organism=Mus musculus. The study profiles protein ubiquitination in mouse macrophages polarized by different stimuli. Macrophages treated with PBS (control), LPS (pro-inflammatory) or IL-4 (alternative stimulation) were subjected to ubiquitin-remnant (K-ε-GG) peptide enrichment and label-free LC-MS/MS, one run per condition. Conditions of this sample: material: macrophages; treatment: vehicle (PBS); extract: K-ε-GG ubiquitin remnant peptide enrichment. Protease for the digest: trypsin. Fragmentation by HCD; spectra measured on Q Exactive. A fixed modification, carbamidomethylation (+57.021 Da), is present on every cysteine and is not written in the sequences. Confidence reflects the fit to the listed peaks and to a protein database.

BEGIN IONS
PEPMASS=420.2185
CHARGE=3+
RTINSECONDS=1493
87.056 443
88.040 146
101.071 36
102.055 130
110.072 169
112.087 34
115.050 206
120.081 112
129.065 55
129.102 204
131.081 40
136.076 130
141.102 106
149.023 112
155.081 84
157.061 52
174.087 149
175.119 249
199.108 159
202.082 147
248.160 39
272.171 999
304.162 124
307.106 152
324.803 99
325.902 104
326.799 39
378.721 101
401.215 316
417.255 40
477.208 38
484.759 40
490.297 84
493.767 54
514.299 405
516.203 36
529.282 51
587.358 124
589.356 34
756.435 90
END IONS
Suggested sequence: NSATEK(gg)IEPR
P(correct): 99%
Mods: a diglycine remnant of ubiquitin on K6; Chemical formula: C51H87N17O20; Precursor mass error: +1.9 ppm; Share of listed intensity explained: 56%; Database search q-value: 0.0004; From protein: Conserved oligomeric Golgi complex subunit 4 (Cog4, Q8R1U1); Protein's organism: Mus musculus; Neutral mass: 1257.634 Da; Order not fixed by the main ion series: N1-S2, T4-E5
Interpreted peaks:
87.056  a1+
102.055  Imm-E
112.087  Imm-R-NH3
174.087  a2+
175.119  y1+
202.082  b2+
272.171  y2+
378.721  y5++
401.215  y3+
484.759  y7-H2O++
493.767  y7++
514.299  y4+
529.282  y8++
756.435  y5+